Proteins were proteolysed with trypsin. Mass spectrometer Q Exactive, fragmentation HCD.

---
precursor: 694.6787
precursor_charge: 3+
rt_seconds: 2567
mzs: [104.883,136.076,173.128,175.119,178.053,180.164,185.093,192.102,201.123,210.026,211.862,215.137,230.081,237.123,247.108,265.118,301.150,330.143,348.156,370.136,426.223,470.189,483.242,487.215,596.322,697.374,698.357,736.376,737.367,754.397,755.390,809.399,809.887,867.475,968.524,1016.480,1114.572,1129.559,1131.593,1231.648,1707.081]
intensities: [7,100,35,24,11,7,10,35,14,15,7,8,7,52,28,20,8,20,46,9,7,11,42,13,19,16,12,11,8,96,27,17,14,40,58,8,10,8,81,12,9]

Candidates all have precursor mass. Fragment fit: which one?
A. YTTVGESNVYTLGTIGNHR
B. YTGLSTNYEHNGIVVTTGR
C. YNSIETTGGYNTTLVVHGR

A.

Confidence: 99%
Fragment assignments:
* 175.119 = y1 +R
* 426.223 = y3 +NH
* 483.242 = y4 +G
* 596.322 = y5 +I
* 697.374 = y6 +T
* 754.397 = y7 +G
* 867.475 = y8 +L
* 968.524 = y9 +T
* 1131.593 = y10 +Y
* 809.399 = y15^2+
* 265.118 = b2 +YT
* 736.376 = y7-18
* 737.367 = y7-17
* 1114.572 = y10-17
* 247.108 = b2-18
* 348.156 = b3-18
* 237.123 = a2
* 173.128 = internal-TV-28
* 201.123 = internal-TV
* 301.150 = internal-SNV
* 136.076 = Y immonium